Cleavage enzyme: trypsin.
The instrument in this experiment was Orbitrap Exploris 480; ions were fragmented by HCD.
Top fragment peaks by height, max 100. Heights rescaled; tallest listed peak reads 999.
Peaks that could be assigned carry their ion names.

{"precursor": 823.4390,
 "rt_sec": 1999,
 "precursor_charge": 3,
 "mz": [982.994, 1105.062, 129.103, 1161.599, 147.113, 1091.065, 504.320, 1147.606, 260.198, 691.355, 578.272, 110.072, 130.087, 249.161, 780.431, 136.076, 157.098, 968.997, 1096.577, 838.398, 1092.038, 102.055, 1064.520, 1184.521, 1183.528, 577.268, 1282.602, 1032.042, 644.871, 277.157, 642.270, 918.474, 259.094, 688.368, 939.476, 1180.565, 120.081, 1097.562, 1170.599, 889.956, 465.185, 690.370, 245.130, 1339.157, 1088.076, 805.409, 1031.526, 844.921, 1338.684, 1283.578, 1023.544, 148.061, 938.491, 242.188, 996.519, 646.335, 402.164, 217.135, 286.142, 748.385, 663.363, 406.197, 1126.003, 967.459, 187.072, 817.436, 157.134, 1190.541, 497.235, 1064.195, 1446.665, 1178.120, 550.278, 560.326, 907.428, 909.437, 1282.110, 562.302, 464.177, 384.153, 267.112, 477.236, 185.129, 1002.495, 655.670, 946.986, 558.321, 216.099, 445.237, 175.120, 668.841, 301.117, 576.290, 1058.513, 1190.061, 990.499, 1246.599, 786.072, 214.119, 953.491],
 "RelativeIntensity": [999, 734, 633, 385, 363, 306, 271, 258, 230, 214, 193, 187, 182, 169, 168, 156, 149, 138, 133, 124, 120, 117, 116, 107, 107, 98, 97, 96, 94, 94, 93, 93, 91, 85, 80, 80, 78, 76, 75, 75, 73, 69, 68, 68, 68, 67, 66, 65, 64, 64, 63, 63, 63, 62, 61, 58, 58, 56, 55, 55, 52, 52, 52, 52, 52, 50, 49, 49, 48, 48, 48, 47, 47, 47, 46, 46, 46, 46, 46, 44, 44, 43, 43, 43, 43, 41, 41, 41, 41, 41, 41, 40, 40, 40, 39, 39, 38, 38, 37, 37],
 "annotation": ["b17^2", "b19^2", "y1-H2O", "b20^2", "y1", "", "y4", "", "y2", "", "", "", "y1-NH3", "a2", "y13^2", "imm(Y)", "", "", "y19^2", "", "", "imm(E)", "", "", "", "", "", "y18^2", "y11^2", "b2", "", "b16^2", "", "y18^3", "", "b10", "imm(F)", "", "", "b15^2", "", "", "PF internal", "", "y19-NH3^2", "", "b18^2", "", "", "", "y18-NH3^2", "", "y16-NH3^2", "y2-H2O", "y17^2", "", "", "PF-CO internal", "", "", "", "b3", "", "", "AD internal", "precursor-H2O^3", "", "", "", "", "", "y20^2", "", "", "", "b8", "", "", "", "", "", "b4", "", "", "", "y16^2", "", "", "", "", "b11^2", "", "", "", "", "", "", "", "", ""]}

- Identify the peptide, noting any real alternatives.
  LYEAVFADRDRLVTEGEPFLK - 0.99